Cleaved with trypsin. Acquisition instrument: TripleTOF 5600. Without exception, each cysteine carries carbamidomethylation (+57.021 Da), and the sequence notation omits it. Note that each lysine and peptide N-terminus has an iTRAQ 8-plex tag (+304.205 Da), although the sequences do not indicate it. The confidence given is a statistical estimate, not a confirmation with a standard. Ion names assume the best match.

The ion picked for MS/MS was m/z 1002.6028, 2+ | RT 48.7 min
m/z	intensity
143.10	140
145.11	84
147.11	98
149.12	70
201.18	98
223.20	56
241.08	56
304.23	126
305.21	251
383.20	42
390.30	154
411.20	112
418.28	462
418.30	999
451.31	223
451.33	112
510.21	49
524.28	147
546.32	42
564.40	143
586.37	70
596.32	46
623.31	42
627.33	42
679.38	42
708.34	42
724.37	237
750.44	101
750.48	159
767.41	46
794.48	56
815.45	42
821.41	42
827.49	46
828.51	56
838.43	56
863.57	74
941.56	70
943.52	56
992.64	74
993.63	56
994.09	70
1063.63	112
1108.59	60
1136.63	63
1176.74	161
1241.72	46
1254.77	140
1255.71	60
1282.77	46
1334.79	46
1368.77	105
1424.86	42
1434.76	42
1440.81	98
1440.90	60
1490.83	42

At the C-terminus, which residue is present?
K, that is, lysine.

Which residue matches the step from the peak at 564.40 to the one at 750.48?
The gap amounts to 186.08; the matching residue is tryptophan (W) at residue mass 186.08.

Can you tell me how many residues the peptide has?
It has 12 residues.

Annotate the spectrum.
451.31 (y1 +K) | 564.40 (y2 +L) | 750.48 (y3 +W) | 863.57 (y4 +L) | 1063.63 (y6 +AE) | 1176.74 (y7 +L) | 418.30 (b1 +I) | 586.37 (b3 +PA) | 941.56 (b6 +NQL) | 1440.81 (b10) | 390.30 (a1) | 994.09 (precursor-NH3 2+) | 524.28 (int(PANQL)) | 305.21 (tag ion)

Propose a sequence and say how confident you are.
IPANQLAELWLK
Estimated probability: 99%

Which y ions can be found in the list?
y1, y2, y3, y4, y6 and y7.